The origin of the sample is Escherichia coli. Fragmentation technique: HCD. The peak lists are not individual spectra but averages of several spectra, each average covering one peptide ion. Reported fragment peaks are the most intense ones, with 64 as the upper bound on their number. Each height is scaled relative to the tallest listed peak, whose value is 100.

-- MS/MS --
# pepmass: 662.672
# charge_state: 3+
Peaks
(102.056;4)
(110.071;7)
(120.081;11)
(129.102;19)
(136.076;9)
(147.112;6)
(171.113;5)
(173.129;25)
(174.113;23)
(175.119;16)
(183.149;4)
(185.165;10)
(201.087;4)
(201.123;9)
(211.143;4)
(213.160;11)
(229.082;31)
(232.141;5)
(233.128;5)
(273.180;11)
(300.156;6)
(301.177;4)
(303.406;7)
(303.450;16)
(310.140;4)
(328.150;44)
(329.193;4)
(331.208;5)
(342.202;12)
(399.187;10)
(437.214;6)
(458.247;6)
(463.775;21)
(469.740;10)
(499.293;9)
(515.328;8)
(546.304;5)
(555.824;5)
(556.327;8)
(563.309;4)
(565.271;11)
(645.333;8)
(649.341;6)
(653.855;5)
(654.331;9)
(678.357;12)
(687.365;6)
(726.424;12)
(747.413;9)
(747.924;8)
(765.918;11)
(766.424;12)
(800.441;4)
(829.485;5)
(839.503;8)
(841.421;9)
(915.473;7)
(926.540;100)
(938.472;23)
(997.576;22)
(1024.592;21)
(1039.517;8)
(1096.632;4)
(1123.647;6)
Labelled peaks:
175.12: y1
437.21: y3
565.27: y4
678.36: y5
841.42: y6
938.47: y7
469.74: y7++
1039.52: y8
201.12: b2
687.37: b6
173.13: a2
499.29: int. IKEQ
649.34: int. PYLQF
102.06: imm E
120.08: imm F
136.08: imm Y
Peptide: SIKEQTLM[Oxidation]TPYLQFDR
Match confidence: 99%
Other candidates: none
Chemical formula: C88H140N22O28S
Cleavages seen: 9 of 15
From protein: Pantothenate kinase (coaA, P0A6I3)